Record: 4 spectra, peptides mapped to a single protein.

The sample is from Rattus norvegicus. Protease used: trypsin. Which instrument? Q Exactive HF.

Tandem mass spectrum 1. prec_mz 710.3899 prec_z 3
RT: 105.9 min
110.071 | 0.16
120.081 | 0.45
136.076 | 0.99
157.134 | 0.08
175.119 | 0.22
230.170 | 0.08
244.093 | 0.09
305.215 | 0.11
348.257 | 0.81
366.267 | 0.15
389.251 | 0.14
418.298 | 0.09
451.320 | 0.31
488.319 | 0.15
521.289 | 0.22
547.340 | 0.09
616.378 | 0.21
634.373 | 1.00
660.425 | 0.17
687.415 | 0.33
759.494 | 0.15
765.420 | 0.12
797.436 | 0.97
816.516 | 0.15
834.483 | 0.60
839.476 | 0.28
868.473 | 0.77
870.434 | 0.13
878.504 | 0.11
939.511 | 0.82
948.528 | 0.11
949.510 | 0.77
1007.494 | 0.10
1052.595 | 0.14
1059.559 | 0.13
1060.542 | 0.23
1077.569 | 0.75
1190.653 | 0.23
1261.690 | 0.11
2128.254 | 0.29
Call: (tmtpro)-N(deam)TIYAALQDFAQVTLR
P(correct): 0.95
Peak annotations:
y_1: 175.12
y_3: 389.25
y_4: 488.32
y_5: 616.38
y_6: 687.42
y_7: 834.48
y_8: 949.51
y_9: 1077.57
y_10: 1190.65
y_11: 1261.69
b_2: 521.29
b_3: 634.37
b_4: 797.44
b_5: 868.47
b_6: 939.51
b_7: 1052.60
y_9-H2O: 1059.56
y_9-NH3: 1060.54
internal QD: 244.09
F immonium: 120.08
Y immonium: 136.08
whole tag: 305.22

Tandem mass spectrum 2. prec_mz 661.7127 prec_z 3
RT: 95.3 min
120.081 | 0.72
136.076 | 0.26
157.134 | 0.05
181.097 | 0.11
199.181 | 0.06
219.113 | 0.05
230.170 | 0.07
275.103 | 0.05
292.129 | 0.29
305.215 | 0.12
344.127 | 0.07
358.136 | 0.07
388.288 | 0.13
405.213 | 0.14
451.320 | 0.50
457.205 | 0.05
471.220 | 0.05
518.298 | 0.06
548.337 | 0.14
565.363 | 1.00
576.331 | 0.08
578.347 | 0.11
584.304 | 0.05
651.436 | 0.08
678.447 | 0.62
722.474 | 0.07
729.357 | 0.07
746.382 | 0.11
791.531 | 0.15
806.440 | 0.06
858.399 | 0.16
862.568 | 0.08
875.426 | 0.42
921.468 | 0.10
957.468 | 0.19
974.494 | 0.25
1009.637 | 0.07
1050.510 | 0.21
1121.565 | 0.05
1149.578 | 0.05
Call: YQILNNEVFAILNK(tmtpro)
P(correct): 0.99
Peak annotations:
y_1: 451.32
y_2: 565.36
y_3: 678.45
y_4: 791.53
y_5: 862.57
y_6: 1009.64
b_2: 292.13
b_3: 405.21
b_4: 518.30
b_6: 746.38
b_7: 875.43
b_8: 974.49
b_9: 1121.57
y_2-NH3: 548.34
b_2-NH3: 275.10
b_6-NH3: 729.36
b_7-NH3: 858.40
b_8-NH3: 957.47
internal FA: 219.11
internal NNE: 358.14
internal NNEV: 457.21
internal LNNE: 471.22
F immonium: 120.08
Y immonium: 136.08
whole tag: 305.22

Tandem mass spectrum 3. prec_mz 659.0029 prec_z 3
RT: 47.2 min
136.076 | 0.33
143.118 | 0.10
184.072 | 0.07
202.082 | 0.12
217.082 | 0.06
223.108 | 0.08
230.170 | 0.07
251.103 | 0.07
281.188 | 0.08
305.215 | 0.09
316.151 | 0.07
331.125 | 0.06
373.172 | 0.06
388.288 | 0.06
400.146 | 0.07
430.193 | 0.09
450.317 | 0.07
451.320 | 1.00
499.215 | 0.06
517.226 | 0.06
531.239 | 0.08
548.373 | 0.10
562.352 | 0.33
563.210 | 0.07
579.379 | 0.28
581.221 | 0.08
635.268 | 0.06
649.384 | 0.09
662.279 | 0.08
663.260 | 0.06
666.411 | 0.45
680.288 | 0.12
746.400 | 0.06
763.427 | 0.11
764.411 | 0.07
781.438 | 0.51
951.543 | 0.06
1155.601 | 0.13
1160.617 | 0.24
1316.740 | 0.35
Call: YSNSEVVTGSGLDSQK(tmtpro)
P(correct): 0.99
Peak annotations:
y_1: 451.32
y_2: 579.38
y_3: 666.41
y_4: 781.44
y_6: 951.54
b_2: 251.10
b_5: 581.22
b_6: 680.29
y_2-NH3: 562.35
y_3-NH3: 649.38
y_4-H2O: 763.43
y_4-NH3: 764.41
b_5-H2O: 563.21
b_6-H2O: 662.28
b_6-NH3: 663.26
a_2: 223.11
internal SN-H2O: 184.07
internal SN: 202.08
internal SE: 217.08
internal SEV: 316.15
internal NSE: 331.13
internal SGLD: 373.17
internal NSEV: 430.19
Y immonium: 136.08
whole tag: 305.22

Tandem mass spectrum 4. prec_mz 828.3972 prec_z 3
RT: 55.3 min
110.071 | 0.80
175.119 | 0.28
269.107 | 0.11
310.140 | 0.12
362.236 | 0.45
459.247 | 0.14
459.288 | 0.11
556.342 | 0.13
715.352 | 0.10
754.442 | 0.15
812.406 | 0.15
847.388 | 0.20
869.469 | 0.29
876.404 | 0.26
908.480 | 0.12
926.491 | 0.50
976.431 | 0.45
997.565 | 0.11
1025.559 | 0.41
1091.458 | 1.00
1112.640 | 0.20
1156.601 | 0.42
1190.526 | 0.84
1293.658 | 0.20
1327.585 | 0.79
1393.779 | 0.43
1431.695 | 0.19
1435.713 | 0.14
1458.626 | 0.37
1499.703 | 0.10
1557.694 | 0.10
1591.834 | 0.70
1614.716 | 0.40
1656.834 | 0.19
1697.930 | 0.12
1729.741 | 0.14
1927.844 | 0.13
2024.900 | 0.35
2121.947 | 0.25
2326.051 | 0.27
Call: (tmtpro)-GPPPTN(deam)GVMHVDEC(cam)VEFHR
P(correct): 0.99
Peak annotations:
y_1: 175.12
y_3: 459.25
y_6: 847.39
y_7: 976.43
y_8: 1091.46
y_9: 1190.53
y_10: 1327.59
y_11: 1458.63
y_12: 1557.69
y_13: 1614.72
y_14: 1729.74
y_16: 1927.84
y_18: 2121.95
b_1: 362.24
b_2: 459.29
b_3: 556.34
b_5: 754.44
b_6: 869.47
b_7: 926.49
b_8: 1025.56
b_9: 1156.60
b_10: 1293.66
b_7-H2O: 908.48
a_8: 997.57
internal MH: 269.11
H immonium: 110.07

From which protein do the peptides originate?
Cytoplasmic FMR1-interacting protein (Cyfip2, A0A0G2JT63).

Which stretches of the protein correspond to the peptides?
YSNSEVVTGSGLDSQK (366-381), NTIYAALQDFAQVTLR (477-492), GPPPTNGVMHVDECVEFHR (1135-1153), YQILNNEVFAILNK (1235-1248).

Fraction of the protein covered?
Coverage = 65/1278 residues = 5%.